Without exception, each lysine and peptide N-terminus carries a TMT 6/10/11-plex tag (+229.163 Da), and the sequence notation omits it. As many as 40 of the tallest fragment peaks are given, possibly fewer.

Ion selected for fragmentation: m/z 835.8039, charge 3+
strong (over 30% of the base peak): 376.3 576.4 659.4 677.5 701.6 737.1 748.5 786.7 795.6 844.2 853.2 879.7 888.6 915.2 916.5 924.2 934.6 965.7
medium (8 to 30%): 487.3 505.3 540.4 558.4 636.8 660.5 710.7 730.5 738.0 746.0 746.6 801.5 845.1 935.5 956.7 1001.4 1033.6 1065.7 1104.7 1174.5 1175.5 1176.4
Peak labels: {"y(1)+": 376.3, "y(2)-H2O+": 487.3, "y(2)+": 505.3, "y(3)-H2O+": 558.4, "y(3)+": 576.4, "b(8)++": 636.8, "y(4)+": 677.5, "b(9)++": 701.6, "y(5)-H2O+": 730.5, "b(10)++": 737.1, "y(5)+": 748.5, "b(11)++": 786.7, "b(3)+ or y(6)-H2O+": 801.5, "b(12)++": 844.2, "y(15)++": 853.2, "b(13)++": 879.7, "b(14)++": 915.2, "y(7)+": 934.6, "y(7)+ M+1": 935.5, "b(15)-H2O++": 956.7, "b(15)++": 965.7, "b(16)++": 1001.4, "y(8)+": 1033.6, "b(17)++": 1065.7, "y(9)+": 1104.7}
Likeliest peptide: TLKGET[Dehydrated]TTEAVDAATAEK
Probability: 20%
Could also be: TLKGETT[Dehydrated]TEAVDAATAEK (confidence 20%); TLKGETTT[Dehydrated]EAVDAATAEK (confidence 20%); T[Dehydrated]LKGETTTEAVDAATAEK (confidence 15%); other (confidence 25%)
The doubt is over which residue is modified.
Neutral mass: 2504.390 Da

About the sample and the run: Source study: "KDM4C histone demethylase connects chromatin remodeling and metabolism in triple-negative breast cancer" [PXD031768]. Sample from Homo sapiens. Recorded for this sample: extract: KDM4C chromatin immunoprecipitation (RIME). enzyme=trypsin. Setup: LTQ Orbitrap Velos, CID. Fragment m/z values are accurate only to about 0.5.